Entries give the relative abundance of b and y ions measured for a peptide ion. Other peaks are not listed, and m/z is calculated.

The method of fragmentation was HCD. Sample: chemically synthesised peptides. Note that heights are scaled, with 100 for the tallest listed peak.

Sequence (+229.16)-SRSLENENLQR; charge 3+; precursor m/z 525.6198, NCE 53
175.119 100 y1
237.155 38 b2++
280.671 13 b3++
303.178 20 y2
317.202 18 b1
337.213 5 b4++
401.735 25 b5++
416.262 12 y3
458.756 27 b6++
473.303 4 b2
523.277 14 b7++
530.305 14 y4
560.335 1 b3
580.299 6 b8++
659.347 5 y5
673.419 1 b4
773.390 6 y6
802.462 3 b5
902.433 3 y7
916.505 2 b6
1045.548 2 b7
1102.549 1 y9
1159.590 1 b8

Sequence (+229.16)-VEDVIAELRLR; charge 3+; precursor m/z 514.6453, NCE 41
175.119 24 y1
222.656 1 y3++
279.198 35 y4++
288.203 9 y2
329.239 8 b1
343.719 1 y5++
379.238 5 y6++
435.780 5 y7++
444.304 2 y3
458.281 11 b2
485.314 19 y8++
542.827 5 y9++
557.388 5 y4
573.308 100 b3
607.349 7 y10++
627.866 5 b9++
672.377 44 b4
684.408 3 b10++
686.431 4 y5
757.468 15 y6
785.461 10 b5
856.498 5 b6
870.552 6 y7
969.620 2 y8
985.540 5 b7
1084.647 1 y9
1213.690 2 y10

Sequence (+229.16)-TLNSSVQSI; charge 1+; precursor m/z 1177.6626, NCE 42
132.102 3 y1
219.134 2 y2
331.218 100 b1
444.302 47 b2
558.345 58 b3
645.377 41 b4
732.409 33 b5
831.477 6 b6

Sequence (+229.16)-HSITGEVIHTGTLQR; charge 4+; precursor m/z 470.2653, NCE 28
175.119 9 y1
184.118 14 b1++
227.634 28 b2++
284.176 42 b3++
303.178 3 y2
334.700 14 b4++
363.211 6 b5++
367.229 60 b1
401.894 8 b9+++
406.722 29 y7++
416.262 5 y3
427.732 26 b6++
435.577 4 b10+++
437.905 4 y12+++
454.261 96 b2
463.264 12 y8++
477.266 16 b7++
512.799 14 y9++
517.309 5 y4
533.808 2 b8++
567.345 21 b3
574.331 34 y5
577.320 11 y10++
602.338 2 b9++
605.831 49 y11++
656.354 100 y12++
668.393 3 b4
675.378 51 y6
712.896 4 y13++
812.437 34 y7
854.457 5 b6
925.521 12 y8
953.525 6 b7
1024.590 2 y9
1066.609 2 b8

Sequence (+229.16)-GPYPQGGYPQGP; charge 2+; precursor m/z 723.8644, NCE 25
116.071 7 y1
173.092 20 y2
301.151 2 y3
398.203 88 y4
547.308 15 b3
561.267 6 y5
644.361 3 b4
772.419 7 b5
829.441 4 b6
886.462 13 b7
900.421 6 y9
1049.525 100 b8
1274.637 14 b10
1331.658 3 b11

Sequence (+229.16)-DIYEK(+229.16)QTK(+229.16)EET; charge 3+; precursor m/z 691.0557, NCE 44
120.066 2 y1
345.197 100 b1
458.281 25 b2
554.326 4 b5++
618.355 3 b6++
621.345 14 b3
661.390 2 y7++
668.879 2 b7++
735.409 5 y4
750.387 14 b4
807.443 1 y9++
836.456 5 y5
964.515 2 y6

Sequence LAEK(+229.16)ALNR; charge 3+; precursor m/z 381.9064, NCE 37
175.119 79 y1
185.128 37 b2
289.162 20 y2
402.246 27 y3
415.774 43 y5++
473.283 57 y4
480.295 73 y6++
515.814 100 y7++
671.429 9 b4
742.466 9 b5

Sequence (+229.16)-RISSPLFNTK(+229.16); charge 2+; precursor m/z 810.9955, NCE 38
376.276 100 y1
386.271 63 b1
442.282 6 b6++
477.323 36 y2
499.355 9 b2
586.387 10 b3
591.366 35 y3
673.419 17 b4
738.435 30 y4
851.519 6 y5
883.556 9 b6
948.572 44 y6
1030.625 10 b7
1035.604 10 y7
1122.636 30 y8
1144.668 19 b8
1235.720 26 y9